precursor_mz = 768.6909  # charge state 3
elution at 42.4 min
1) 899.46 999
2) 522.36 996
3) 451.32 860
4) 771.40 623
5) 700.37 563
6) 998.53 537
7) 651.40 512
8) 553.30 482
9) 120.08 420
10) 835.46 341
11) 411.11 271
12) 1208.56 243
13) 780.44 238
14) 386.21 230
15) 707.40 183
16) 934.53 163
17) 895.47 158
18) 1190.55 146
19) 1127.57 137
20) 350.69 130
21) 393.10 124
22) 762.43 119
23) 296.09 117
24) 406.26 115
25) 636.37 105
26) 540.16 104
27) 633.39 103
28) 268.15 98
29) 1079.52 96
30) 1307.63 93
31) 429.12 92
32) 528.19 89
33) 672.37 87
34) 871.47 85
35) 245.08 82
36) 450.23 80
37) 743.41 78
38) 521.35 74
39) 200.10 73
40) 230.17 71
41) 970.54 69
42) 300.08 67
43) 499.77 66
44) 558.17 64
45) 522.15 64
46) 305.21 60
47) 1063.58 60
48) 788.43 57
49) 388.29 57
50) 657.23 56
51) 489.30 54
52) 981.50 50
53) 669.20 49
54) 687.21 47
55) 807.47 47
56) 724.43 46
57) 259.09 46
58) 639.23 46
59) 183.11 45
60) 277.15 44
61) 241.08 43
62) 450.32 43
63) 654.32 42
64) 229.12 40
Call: [+304.2071]-TM[+15.9949]FAQVES[+79.9663]DDEEAK[+304.2071]
ID confidence: 99%
Formula: C82[13C]14H153N18[15N]4O38PS
Theoretical neutral mass: 2303.0526 Da
Precursor mass error: -0.7 ppm
Share of listed intensity explained: 79%
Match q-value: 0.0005
From protein: WD repeat-containing protein 70 (WDR70, Q9NW82)
Precursor neutral mass: 2303.051 Da
Residues whose order the peaks leave open: S8-D9
Peak identities:
ion	m/z
Imm-F	120.08
int AQ	200.10
int VE	229.12
int EE-H2O	241.08
int DE	245.08
int EE	259.09
intact tag	305.21
b1	406.26
y1	451.32
b2-CH4SO	489.30
y2	522.36
b2	553.30
y3-H2O	633.39
b3-CH4SO	636.37
y3	651.40
y9-H3PO4 2+	654.32
a3	672.37
b3	700.37
b4-CH4SO	707.40
a4	743.41
y4-H2O	762.43
b4	771.40
y4	780.44
b5-CH4SO	835.46
a5	871.47
y5	895.47
b5	899.46
b6-CH4SO	934.53
a6	970.54
b6-NH3	981.50
b6	998.53
b7-CH4SO	1063.58
y7-H3PO4	1079.52
b7	1127.57
y8-H3PO4	1208.56
y9-H3PO4	1307.63

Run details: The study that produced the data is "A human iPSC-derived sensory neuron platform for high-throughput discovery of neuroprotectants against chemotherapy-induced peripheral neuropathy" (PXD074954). In terms of species, the sample is from Homo sapiens. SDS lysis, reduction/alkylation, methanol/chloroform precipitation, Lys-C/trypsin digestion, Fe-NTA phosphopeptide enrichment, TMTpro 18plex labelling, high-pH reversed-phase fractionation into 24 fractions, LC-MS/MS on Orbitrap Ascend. Protein cleavage by trypsin. The instrument was Orbitrap Ascend, and the fragmentation method was HCD.